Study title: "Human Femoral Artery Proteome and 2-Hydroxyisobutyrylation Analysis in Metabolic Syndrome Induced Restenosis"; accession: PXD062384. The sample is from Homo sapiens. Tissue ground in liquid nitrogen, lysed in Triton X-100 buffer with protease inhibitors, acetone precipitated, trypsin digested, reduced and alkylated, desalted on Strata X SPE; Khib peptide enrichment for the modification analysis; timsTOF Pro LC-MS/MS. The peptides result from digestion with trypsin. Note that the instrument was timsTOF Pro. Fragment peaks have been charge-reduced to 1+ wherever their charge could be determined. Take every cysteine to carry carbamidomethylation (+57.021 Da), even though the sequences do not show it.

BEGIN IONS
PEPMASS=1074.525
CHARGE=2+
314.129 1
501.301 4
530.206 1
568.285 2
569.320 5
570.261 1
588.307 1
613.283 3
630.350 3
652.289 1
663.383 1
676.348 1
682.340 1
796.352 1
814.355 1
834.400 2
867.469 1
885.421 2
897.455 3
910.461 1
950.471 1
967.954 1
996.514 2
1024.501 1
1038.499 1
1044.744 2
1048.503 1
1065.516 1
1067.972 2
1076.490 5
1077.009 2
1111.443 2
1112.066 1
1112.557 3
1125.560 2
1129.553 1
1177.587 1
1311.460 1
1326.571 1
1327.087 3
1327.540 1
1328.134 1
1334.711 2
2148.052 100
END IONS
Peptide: TLDGPESNPLEVHEEPLSGK, probability 0.90
Elemental formula: C92H146N24O35; Calculated monoisotopic mass: 2147.0382 Da; Explained intensity: 65%; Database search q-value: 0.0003; Taxon: Homo sapiens; Precursor neutral mass: 2147.035 Da; Order not shown by the fragments: T1-E6, S7-N8, P9-L10, E11-E14, P16-K20
Interpreted peaks: 501.301 -> y5, 630.350 -> y6, 1334.711 -> y12, 613.283 -> b6, 814.355 -> b8, 1024.501 -> b10, 796.352 -> b8-H2O, 1065.516 -> parent-H2O++, 2148.052 -> parent